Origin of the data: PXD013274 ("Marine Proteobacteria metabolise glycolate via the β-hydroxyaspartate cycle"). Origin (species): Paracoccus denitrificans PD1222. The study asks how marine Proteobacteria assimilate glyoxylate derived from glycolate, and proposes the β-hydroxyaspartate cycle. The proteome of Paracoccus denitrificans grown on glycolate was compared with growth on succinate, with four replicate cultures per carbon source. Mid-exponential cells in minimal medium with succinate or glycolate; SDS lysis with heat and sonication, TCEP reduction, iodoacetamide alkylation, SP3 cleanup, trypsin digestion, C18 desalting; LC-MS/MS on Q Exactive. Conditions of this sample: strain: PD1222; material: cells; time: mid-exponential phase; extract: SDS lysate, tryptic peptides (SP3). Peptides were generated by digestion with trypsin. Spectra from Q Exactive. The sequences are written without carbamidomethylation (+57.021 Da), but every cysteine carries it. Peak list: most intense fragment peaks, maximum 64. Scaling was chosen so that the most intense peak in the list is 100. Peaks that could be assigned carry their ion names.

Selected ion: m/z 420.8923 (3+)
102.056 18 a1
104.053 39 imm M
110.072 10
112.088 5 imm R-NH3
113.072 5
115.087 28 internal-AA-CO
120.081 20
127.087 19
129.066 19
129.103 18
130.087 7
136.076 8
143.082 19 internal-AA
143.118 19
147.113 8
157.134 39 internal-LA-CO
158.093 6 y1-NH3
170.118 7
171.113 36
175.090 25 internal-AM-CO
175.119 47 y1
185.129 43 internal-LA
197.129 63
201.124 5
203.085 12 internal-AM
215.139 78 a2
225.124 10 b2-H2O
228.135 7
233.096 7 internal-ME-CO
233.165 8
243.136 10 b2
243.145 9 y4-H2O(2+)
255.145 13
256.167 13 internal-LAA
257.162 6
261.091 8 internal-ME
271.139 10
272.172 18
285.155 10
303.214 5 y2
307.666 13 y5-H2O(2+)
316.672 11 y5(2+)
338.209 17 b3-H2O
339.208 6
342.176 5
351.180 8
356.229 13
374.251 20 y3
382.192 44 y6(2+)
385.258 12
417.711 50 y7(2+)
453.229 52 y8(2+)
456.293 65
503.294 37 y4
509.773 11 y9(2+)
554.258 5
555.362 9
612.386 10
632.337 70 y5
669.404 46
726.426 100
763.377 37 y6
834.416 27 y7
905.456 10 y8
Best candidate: EILAAMEEAKR
Confidence: 99%
Not ruled out: none close
Modifications: none | Chemical formula: C53H93N15O18S | Calculated mass: 1259.6544 Da | Precursor error: +0.6 ppm | Explained intensity: 58% | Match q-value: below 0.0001 | Protein match: Citrate (Pro-3S)-lyase (Pden_0799, A1B067) | Residues: 298-308 | Taxon: Paracoccus denitrificans | Precursor neutral mass: 1259.655 Da | Stretches of unproven order: E1-I2
Likely also present: LGGGVALPR/2 at m/z 420.26, with b2 (171.113), b3 (228.135), y2 (272.172), b4 (285.155), y3 (385.258), y4 (456.293), y5 (555.362), y6 (612.386), y7 (669.404), y8 (726.426)